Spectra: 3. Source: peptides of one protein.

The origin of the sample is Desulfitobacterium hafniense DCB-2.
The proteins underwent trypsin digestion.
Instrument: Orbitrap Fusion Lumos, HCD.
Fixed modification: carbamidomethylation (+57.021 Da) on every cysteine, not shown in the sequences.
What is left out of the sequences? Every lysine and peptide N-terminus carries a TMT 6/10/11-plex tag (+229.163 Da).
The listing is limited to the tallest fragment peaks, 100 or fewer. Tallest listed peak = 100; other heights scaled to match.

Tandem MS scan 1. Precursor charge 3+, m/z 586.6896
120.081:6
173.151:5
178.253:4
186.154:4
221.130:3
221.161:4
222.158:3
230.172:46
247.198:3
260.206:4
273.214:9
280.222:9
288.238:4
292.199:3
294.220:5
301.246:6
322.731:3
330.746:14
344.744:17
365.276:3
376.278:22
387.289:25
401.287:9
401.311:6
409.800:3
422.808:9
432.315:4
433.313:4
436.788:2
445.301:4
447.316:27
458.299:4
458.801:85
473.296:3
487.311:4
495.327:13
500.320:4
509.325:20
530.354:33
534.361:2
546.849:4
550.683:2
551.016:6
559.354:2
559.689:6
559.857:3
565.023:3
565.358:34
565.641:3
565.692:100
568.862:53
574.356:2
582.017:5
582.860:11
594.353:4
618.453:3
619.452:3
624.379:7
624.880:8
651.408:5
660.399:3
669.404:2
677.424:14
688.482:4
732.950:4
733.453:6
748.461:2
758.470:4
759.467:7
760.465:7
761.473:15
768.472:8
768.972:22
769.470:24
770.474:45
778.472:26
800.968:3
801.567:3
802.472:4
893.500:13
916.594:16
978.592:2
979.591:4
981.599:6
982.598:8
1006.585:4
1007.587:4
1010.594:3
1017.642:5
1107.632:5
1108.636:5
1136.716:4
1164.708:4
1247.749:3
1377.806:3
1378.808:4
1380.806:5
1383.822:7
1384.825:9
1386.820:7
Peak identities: 376.278 -> y1 +K, 447.316 -> y2 +A, 594.353 -> y3 +M[+15.9949], 294.220 -> b1^2 +K, 688.482 -> b2 +T, 344.744 -> b2^2, 801.567 -> b3 +I, 401.287 -> b3^2, 916.594 -> b4 +D, 458.801 -> b4^2, 1017.642 -> b5 +T, 509.325 -> b5^2, 1164.708 -> b6 +F, 582.860 -> b6^2, 530.354 -> y3-64, 677.424 -> y4-64, 778.472 -> y5-64, 893.500 -> y6-64, 1006.585 -> y7-64, 1107.632 -> y8-64, 500.320 -> b5-18^2, 1247.749 -> b7-64, 1136.716 -> a6, 565.358 -> parent-64^3, 120.081 -> F immonium, 230.172 -> tag ion, 1007.587 -> y7-64 iso1, 1108.636 -> y8-64 iso1
Candidate: KTIDTFM[+15.9949]AK
Match probability: 99%

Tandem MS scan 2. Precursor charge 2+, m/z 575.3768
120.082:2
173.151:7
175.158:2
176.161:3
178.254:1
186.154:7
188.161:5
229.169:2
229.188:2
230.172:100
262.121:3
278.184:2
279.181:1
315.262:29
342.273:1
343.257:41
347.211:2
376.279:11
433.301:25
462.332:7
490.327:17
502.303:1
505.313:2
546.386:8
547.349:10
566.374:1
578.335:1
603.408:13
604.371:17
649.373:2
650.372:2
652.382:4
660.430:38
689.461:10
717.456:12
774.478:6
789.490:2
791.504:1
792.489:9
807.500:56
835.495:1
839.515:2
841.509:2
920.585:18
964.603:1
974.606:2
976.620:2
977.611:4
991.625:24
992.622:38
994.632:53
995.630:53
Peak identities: 376.279 -> y1 +K, 433.301 -> y2 +G, 546.386 -> y3 +L, 603.408 -> y4 +G, 660.430 -> y5 +G, 807.500 -> y6 +F, 343.257 -> b1 +L, 490.327 -> b2 +F, 547.349 -> b3 +G, 604.371 -> b4 +G, 717.456 -> b5 +L, 774.478 -> b6 +G, 315.262 -> a1, 462.332 -> a2, 689.461 -> a5, 566.374 -> parent-18^2, 262.121 -> int(FGG), 120.082 -> F immonium, 230.172 -> tag ion
Candidate: LFGGLGK
Match probability: 99%

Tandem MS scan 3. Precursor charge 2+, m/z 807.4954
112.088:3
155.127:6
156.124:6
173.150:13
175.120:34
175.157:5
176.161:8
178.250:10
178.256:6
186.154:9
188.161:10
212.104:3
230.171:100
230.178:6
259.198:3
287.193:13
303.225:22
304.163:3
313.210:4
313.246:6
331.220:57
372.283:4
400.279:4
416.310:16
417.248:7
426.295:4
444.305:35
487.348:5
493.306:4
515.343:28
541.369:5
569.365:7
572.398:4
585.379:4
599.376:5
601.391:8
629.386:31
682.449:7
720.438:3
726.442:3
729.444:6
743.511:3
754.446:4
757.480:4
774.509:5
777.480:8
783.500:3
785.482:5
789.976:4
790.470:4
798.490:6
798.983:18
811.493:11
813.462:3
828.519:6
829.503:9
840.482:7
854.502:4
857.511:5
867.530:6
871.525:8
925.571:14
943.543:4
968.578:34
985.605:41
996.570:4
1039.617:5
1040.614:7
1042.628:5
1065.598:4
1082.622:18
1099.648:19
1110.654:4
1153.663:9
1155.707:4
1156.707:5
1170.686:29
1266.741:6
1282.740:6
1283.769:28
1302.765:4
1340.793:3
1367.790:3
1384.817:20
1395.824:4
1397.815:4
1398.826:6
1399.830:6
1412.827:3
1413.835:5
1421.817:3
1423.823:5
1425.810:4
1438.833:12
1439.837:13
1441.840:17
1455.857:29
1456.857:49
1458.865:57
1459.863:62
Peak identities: 175.120 -> y1 +R, 304.163 -> y2 +E, 417.248 -> y3 +L, 774.509 -> y4 +K, 985.605 -> y6 +PN, 493.306 -> y6^2, 1099.648 -> y7 +N, 1170.686 -> y8 +A, 1283.769 -> y9 +L, 331.220 -> b1 +T, 444.305 -> b2 +L, 515.343 -> b3 +A, 629.386 -> b4 +N, 726.442 -> b5 +P, 840.482 -> b6 +N, 599.376 -> b7^2 +K, 720.438 -> b9^2 +LE, 757.480 -> y4-17, 871.525 -> y5-17, 968.578 -> y6-17, 1082.622 -> y7-17, 1153.663 -> y8-17, 1266.741 -> y9-17, 426.295 -> b2-18, 303.225 -> a1, 416.310 -> a2, 487.348 -> a3, 601.391 -> a4, 798.490 -> parent-18^2, 798.983 -> parent-17^2, 212.104 -> int(NP), 569.365 -> int(PNK), 682.449 -> int(PNKL), 811.493 -> int(PNKLE), 112.088 -> R-17 immonium, 230.171 -> tag ion
Candidate: TLANPNKLER
Match probability: 99%

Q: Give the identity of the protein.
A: Glycolate oxidase iron-sulfur subunit (Dhaf_4384, B8FVI7).

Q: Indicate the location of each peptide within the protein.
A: TLANPNKLER (109-118), LFGGLGK (122-128), KTIDTFMAK (230-238).

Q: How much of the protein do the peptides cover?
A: The protein has 414 residues and they cover 26 of them (6%).